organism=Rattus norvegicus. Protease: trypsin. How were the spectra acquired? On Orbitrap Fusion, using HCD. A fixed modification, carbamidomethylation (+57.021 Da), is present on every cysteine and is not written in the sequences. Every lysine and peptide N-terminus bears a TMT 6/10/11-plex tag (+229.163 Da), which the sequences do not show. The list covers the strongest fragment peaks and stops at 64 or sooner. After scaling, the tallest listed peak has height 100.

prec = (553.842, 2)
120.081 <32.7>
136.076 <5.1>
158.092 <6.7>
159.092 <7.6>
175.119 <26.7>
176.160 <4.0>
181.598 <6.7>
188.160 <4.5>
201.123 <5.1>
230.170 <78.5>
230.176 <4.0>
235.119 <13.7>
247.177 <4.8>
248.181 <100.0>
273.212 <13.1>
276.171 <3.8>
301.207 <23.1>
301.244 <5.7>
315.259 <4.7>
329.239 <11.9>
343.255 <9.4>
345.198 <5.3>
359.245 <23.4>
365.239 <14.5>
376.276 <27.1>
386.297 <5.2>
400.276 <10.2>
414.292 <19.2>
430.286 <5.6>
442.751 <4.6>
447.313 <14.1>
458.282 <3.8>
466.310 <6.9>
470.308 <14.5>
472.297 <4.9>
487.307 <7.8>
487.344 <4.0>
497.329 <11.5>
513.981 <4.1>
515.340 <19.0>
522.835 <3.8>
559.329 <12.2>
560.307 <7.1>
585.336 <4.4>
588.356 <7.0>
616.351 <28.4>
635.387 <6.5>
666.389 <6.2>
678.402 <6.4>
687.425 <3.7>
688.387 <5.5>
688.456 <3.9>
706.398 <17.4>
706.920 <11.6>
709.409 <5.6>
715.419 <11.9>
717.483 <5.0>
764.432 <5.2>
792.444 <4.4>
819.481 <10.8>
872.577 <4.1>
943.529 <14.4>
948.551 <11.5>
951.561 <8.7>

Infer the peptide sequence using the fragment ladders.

A neutral mass of 1105.669 Da follows from the precursor at m/z 553.842 with charge 2+.

Reading the y ions from the C-terminus, with water plus a proton (19.018) as the start:
y1 175.119: +156.101 = R
y ion 635.387: +460.268 = a gap, left open
y ion 764.432: +129.045 = E
The whole peptide (MH+) lies 342.24 above the last y ion, matching L/I with the terminal +229.16

The b series is read from the N-terminus and starts from a proton (1.007):
b1 343.255: +342.248 = L/I with the terminal +229.16
b2 472.297: +129.042 = E
b3 559.329: +87.032 = S
b4 706.398: +147.069 = F
b5 819.481: +113.083 = L/I
How far from the last b ion to MH+ minus water? 269.19 = tentatively L/I + R, order unknown

Given the precursor mass, the b ion at 819.481 and the y ion at 175.119 break bonds that are 113.08 apart: L/I

The peptide matched here is LESFLLR; its mass is calculated as 1105.670 Da. Telling L from I takes more than these masses.

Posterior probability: 0.98
Labelled peaks: 175.119 (y1+), 635.387 (y5+), 764.432 (y6+), 343.255 (b1+), 472.297 (b2+), 559.329 (b3+), 706.398 (b4+), 819.481 (b5+), 158.092 (y1-NH3+), 688.387 (b4-H2O+), 315.259 (a1+), 678.402 (a4+), 120.081 (F immonium), 230.170 (cleaved tag)